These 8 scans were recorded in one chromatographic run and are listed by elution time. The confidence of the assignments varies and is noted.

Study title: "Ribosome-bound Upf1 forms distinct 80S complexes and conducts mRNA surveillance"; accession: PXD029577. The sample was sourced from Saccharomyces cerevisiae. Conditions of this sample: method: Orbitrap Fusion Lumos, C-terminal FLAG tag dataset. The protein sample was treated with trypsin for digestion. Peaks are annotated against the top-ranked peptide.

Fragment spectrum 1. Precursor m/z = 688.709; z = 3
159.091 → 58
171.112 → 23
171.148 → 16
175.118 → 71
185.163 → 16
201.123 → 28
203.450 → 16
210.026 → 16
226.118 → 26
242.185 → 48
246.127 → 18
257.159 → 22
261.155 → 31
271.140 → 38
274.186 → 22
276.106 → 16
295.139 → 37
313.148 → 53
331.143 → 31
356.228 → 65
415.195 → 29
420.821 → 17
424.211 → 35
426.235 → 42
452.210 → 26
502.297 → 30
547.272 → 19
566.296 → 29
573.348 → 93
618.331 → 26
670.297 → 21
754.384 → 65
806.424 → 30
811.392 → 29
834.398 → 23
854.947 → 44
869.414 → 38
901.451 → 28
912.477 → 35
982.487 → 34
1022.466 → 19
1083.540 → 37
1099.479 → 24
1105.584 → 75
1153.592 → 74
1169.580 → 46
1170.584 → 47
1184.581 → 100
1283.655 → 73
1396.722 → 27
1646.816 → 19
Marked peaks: 1184.581 [y10] | 1283.655 [y11] | 754.384 [y6] | 356.228 [b3] | 313.148 [internal-PSQ] | 242.185 [b2] | 854.947 [y15^2] | 426.235 [internal-PSQI] | 869.414 [y7] | 295.139 [internal-PSQ-18] | 1083.540 [y9] | 982.487 [y8] | 261.155 [y2] | 502.297 [y4] | 806.424 [y14^2] | 1396.722 [y12]
Candidate: IKNPSQIVTTLDHDIQNK
P(correct): 99%
Other possibilities: none found
Molecular formula: C89H150N26O30
Calculated mass: 2063.1011 Da
Backbone bonds with an ion: 12 of 17
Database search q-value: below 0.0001
Protein: Homoaconitase, mitochondrial (LYS4, P49367)

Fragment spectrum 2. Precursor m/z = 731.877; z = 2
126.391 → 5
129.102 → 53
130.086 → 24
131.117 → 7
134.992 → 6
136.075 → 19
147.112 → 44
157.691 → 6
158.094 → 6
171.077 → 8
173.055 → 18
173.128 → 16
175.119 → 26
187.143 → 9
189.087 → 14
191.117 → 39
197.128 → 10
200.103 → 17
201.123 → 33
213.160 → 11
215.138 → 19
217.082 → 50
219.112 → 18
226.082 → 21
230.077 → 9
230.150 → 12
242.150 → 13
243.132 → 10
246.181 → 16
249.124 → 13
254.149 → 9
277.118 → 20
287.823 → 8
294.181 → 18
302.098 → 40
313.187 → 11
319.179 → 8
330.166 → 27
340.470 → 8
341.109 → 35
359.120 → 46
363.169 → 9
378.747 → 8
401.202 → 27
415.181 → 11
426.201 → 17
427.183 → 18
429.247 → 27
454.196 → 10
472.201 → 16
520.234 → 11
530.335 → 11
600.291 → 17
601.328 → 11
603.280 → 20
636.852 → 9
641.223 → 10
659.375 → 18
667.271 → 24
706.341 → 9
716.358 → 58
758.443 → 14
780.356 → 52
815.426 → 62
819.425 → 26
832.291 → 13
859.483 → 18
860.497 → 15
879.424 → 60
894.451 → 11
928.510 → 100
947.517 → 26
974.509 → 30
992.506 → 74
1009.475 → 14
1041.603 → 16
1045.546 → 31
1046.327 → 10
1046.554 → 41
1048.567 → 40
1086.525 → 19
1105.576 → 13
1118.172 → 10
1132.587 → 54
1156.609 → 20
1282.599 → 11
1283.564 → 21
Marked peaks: 129.102 [y1-18] | 147.112 [y1] | 302.098 [b3] | 1048.567 [y9] | 819.425 [y7] | 947.517 [y8] | 130.086 [y1-17] | 1086.525 [b10] | 173.055 [b2] | 246.181 [y2] | 415.181 [b4] | 706.341 [y6] | 636.852 [y11-18^2]
Candidate: GDEITKLEEAMVK
P(correct): 99%
Other possibilities: none found
Molecular formula: C62H107N15O23S
Calculated mass: 1461.7385 Da
Backbone bonds with an ion: 9 of 12
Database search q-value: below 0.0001
Protein: Eukaryotic translation initiation factor 3 subunit C (NIP1, P32497)

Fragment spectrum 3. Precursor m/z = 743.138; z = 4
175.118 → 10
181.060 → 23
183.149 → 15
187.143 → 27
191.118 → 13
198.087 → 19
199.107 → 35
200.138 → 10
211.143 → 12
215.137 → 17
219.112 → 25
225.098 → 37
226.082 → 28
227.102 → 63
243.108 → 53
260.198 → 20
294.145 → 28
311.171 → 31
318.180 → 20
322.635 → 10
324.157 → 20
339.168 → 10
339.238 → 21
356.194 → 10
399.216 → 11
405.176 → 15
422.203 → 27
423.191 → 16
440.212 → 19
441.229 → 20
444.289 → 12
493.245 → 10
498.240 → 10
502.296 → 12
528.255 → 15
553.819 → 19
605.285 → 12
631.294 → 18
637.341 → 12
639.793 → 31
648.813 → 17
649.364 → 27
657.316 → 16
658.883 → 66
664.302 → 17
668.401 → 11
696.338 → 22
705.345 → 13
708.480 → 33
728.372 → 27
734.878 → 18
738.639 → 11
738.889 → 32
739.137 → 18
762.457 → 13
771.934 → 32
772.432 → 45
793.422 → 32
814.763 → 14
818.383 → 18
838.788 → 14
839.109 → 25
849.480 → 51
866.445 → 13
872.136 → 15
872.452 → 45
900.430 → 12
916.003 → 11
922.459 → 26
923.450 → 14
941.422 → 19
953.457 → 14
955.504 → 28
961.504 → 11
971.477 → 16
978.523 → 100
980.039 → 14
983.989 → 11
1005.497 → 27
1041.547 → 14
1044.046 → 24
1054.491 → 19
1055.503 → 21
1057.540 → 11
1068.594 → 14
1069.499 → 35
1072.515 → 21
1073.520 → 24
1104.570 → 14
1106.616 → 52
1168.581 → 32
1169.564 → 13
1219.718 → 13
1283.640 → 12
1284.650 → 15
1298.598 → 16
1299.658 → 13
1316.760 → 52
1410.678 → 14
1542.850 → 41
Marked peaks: 978.523 [y8] | 658.883 [y11^2] | 227.102 [internal-PE] | 243.108 [b2] | 1106.616 [y9] | 1316.760 [y11] | 849.480 [y7] | 772.432 [y13^2+i] | 1542.850 [y13] | 225.098 [b2-18] | 199.107 [internal-PE-28] | 738.889 [precursor-17^4] | 771.934 [y13^2] | 226.082 [b2-17] | 649.364 [y5] | 728.372 [b7-18] | 219.112 [internal-AF] | 1044.046 [y18^2] | 339.238 [internal-PLK] | 324.157 [internal-PEP] | 260.198 [y2] | 553.819 [y9^2] | 440.212 [b4-17] | 818.383 [b15-18^2] | 739.137 [precursor-17^4+i] | 648.813 [b12-18^2] | 872.136 [y23^3] | 183.149 [internal-IP-28] | 1410.678 [b13-17] | 814.763 [y21^3] | 923.450 [b17-18^2] | 1104.570 [b20^2] | 762.457 [y6] | 705.345 [b13-18^2] | 191.118 [internal-AF-28] | 1219.718 [y10] | 502.296 [y4] | 211.143 [internal-IP] | 605.285 [b11-18^2] | 738.639 [precursor-18^4] | 961.504 [y8-17] | 668.401 [internal-PLKESI] | 339.168 [b3-17] | 498.240 [b9-17^2] | 356.194 [b3]
Candidate: QNITAFAHEQSSIPEPLKESIFNQLK
P(correct): 99%
Other possibilities: none found
Molecular formula: C133H209N35O42
Calculated mass: 2968.5294 Da
Backbone bonds with an ion: 14 of 25
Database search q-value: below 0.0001
Protein: Large ribosomal subunit protein uL13m (MRPL23, Q12487)

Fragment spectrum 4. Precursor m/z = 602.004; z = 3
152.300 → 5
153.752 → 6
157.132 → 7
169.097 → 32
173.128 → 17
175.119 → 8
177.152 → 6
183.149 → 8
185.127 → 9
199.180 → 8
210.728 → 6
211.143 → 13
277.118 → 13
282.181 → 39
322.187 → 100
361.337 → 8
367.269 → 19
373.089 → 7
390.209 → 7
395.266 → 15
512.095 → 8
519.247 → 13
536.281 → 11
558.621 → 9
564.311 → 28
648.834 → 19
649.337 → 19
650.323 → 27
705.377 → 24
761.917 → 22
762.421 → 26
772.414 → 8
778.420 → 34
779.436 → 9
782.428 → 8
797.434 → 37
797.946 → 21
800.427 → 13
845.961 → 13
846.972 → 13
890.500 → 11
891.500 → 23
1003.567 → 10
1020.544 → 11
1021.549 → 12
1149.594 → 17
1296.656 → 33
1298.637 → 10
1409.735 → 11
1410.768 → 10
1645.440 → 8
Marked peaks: 322.187 [y2] | 282.181 [b3] | 797.434 [y13^2] | 778.420 [y6] | 1296.656 [y10] | 169.097 [internal-PA] | 564.311 [y14^3] | 650.323 [y5] | 762.421 [y12^2+i] | 705.377 [y11^2] | 891.500 [y7] | 761.917 [y12^2] | 649.337 [y10^2+i] | 648.834 [y10^2] | 367.269 [a4] | 1149.594 [y9] | 395.266 [b4] | 211.143 [b2] | 845.961 [y14^2] | 519.247 [internal-IFEE] | 277.118 [internal-FE] | 1021.549 [y8+i] | 1409.735 [y11] | 1020.544 [y8] | 536.281 [y4] | 185.127 [internal-AL] | 175.119 [y1] | 183.149 [a2] | 157.132 [internal-AL-28]
Candidate: IPALIFEEIKNVDFR
P(correct): 99%
Other possibilities: none found
Molecular formula: C85H134N20O23
Calculated mass: 1802.9931 Da
Backbone bonds with an ion: 13 of 14
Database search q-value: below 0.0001
Protein: Casein kinase II subunit alpha' (CKA2, P19454)

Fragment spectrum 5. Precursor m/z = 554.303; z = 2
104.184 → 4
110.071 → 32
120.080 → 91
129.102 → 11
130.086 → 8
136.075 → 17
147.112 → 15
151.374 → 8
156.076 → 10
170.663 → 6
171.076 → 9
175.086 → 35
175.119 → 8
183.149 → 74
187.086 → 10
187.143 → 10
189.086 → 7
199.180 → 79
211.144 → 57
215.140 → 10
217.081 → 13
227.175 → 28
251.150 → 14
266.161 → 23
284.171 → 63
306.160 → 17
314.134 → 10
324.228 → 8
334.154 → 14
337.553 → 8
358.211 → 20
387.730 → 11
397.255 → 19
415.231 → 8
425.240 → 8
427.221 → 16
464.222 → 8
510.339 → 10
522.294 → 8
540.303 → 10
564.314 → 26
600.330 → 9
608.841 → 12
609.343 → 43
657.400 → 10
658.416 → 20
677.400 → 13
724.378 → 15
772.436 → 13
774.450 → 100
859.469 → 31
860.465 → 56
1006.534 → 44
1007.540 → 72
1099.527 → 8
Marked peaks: 774.450 [y6] | 120.080 [F immonium] | 564.314 [y4] | 358.211 [internal-PLF] | 306.160 [a2] | 334.154 [b2] | 677.400 [y5] | 387.730 [y6^2] | 175.119 [y1]
Candidate: FWPLFIER
P(correct): 98%
Other possibilities: none found
Molecular formula: C57H78N12O11
Calculated mass: 1106.5913 Da
Backbone bonds with an ion: 4 of 7
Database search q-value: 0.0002
Protein: Transcription factor tau 55 kDa subunit (TFC7, Q12415)
Probable co-eluting peptide: ILTDPLFSDFLIHK (3+, m/z 553.64): 147.112 [y1] | 227.175 [b2] | 284.171 [y2] | 397.255 [y3] | 510.339 [y4] | 540.303 [b5] | 772.436 [y6] | 859.469 [y7] | 1006.534 [y8]

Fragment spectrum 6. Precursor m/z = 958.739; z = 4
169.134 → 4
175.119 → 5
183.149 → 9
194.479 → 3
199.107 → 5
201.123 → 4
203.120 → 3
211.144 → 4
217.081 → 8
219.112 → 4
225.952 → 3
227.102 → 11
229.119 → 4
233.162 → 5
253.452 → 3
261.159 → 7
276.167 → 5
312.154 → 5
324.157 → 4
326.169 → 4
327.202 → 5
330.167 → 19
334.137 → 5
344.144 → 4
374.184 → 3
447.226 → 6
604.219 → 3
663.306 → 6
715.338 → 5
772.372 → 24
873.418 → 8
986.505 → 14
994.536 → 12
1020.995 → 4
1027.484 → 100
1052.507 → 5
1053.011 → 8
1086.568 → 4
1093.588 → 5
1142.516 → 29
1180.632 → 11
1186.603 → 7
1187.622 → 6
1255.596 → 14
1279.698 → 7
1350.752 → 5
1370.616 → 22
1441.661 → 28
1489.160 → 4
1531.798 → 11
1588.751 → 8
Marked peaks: 772.372 [y6] | 986.505 [y8] | 1531.798 [y13] | 873.418 [y7] | 1053.011 [y18^2+i] | 1052.507 [y18^2] | 175.119 [y1] | 201.123 [b2]
Candidate: ISFFAQSLSTPIPEPLPVDNM(ox)PTFTVLTPHYAER
P(correct): 60%
Other possibilities: none found

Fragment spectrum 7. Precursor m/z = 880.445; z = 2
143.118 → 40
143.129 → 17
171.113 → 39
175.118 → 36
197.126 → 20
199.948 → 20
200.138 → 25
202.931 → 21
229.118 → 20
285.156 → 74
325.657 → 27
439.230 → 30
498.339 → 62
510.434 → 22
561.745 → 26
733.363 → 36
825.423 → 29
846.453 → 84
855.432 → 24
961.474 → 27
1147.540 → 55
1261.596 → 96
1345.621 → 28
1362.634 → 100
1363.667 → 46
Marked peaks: 1362.634 [y10] | 1261.596 [y9] | 846.453 [y6] | 285.156 [b3] | 1147.540 [y8] | 143.118 [a2] | 171.113 [b2] | 175.118 [y1] | 733.363 [y5] | 439.230 [y3] | 1345.621 [y10-17] | 961.474 [y7] | 229.118 [internal-DL]
Candidate: AVNLTNWDLFFYTR
P(correct): 99%
Other possibilities: none found
Molecular formula: C84H118N20O22
Calculated mass: 1758.8730 Da
Backbone bonds with an ion: 10 of 13
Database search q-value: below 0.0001
Protein: Protein MSS51, mitochondrial (MSS51, P32335)

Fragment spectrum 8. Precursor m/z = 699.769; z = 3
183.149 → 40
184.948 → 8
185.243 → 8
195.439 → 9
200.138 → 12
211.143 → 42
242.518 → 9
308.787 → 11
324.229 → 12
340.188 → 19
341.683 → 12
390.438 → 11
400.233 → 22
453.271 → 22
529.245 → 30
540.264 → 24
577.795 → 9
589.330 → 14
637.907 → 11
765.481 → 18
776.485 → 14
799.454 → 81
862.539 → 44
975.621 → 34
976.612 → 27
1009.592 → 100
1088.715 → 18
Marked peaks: 1009.592 [y9] | 799.454 [y7] | 862.539 [b8] | 211.143 [internal-PL] | 183.149 [internal-PL-28] | 975.621 [b9] | 540.264 [internal-PIVDD] | 400.233 [y7^2] | 453.271 [internal-IPIE] | 340.188 [internal-PIE] | 1088.715 [b10] | 589.330 [y5] | 324.229 [internal-PLI] | 200.138 [b2]
Candidate: AKPLIPIELIPLPIVDDLK
P(correct): 90%
Other possibilities: none found
Molecular formula: C101H173N21O26
Calculated mass: 2096.2861 Da
Backbone bonds with an ion: 6 of 18
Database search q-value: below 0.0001
Protein: Protein ECM25 (ECM25, P32525)